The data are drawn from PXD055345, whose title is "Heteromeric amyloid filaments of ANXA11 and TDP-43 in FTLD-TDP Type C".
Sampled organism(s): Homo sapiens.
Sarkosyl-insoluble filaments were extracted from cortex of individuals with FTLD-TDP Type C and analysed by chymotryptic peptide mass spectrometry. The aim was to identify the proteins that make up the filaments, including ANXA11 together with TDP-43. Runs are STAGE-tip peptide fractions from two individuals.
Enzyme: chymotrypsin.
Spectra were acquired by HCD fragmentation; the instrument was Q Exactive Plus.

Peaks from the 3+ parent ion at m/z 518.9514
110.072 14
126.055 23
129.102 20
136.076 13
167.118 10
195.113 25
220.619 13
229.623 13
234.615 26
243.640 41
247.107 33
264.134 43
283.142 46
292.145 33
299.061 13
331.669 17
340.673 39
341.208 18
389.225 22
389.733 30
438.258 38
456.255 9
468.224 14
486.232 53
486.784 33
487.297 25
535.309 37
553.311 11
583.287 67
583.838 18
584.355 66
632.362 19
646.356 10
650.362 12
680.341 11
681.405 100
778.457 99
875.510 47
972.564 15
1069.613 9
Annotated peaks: {"487.297": "y4", "584.355": "y5", "681.405": "y6", "341.208": "y6^2", "778.457": "y7", "389.733": "y7^2", "875.510": "y8", "438.258": "y8^2", "972.564": "y9", "486.784": "y9^2", "1069.613": "y10", "535.309": "y10^2", "583.838": "y11^2", "632.362": "y12^2", "486.232": "b4", "583.287": "b5", "680.341": "b6", "129.102": "y1-18", "468.224": "b4-18", "264.134": "a2", "167.118": "int PP-28", "195.113": "int PP", "136.076": "imm(Y)"}
Peptide call: QYPPPPPPPPPSRK - firm, 99%
PTMs: none
Elemental formula: C74H111N19O18
Matched intensity: 68%
Backbone bonds with an ion: 9 of 13
Protein: Probable ATP-dependent RNA helicase DDX17 (DDX17, Q92841)
Location: 716-729
Taxon: Homo sapiens
Precursor neutral mass: 1553.832 Da
Stretches of unproven order: Q1-Y2, P11-K14